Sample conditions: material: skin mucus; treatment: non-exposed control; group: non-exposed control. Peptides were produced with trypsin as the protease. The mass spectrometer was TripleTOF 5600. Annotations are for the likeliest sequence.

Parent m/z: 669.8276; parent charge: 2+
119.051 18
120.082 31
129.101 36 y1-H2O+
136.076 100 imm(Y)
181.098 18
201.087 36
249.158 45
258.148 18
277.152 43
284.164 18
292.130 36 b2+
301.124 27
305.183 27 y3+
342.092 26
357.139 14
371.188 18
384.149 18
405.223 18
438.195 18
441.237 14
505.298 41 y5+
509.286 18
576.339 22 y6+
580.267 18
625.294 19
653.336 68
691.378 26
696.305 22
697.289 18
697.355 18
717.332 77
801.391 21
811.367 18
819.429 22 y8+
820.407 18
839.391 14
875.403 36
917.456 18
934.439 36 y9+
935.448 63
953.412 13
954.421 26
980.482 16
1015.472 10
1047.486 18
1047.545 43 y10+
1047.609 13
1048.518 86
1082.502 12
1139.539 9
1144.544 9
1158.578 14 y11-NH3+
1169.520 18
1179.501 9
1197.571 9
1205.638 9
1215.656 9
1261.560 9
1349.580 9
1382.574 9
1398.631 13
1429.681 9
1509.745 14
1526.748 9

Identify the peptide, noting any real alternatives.
YQLDQDASISAK - 99%

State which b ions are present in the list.
b2.

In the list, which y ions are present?
y3, y5, y6, y8, y9 and y10.

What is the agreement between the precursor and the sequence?
theoretical_mz=669.8304; error=-4.2 ppm.

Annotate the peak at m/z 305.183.
The identity of the m/z 305.183 peak is y3+: the last 3 residues (SAK), charge 1+.